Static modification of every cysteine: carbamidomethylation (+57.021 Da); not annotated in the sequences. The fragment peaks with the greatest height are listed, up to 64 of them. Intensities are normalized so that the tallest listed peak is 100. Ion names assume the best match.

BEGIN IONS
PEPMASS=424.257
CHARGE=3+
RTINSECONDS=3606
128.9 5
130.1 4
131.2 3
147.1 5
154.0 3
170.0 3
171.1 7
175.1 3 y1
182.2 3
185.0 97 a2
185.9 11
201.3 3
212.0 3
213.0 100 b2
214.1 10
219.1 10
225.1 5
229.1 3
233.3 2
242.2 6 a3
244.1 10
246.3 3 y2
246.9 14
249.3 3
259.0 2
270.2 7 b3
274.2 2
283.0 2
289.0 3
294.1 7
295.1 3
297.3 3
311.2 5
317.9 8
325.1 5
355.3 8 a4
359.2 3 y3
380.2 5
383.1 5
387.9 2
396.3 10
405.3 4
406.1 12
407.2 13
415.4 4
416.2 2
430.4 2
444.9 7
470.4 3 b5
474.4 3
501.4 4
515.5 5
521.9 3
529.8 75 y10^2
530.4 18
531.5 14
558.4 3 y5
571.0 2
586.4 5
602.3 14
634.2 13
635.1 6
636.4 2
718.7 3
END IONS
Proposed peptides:
- VLGLSKDQALAR (99%)
Molecular formula: C55H99N17O17 | Calculated monoisotopic mass: 1269.7405 Da | Intensity explained: 50% | Bonds covered: 7 of 11 | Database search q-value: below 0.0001 | Species: Escherichia coli

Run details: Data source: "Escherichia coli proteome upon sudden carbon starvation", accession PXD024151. The sample is from Escherichia coli. The study compares the proteome of Escherichia coli in exponential growth in LB with cells that were suddenly shifted to carbon-free M9 salts for 4 hours. Each condition has two biological replicates, analysed label-free. Recorded for this sample: material: cells. Enzyme used for proteolysis: trypsin. The spectra come from LTQ Orbitrap Elite, and fragmentation was by CID. Fragments were measured at unit resolution, so match them within 0.5 m/z.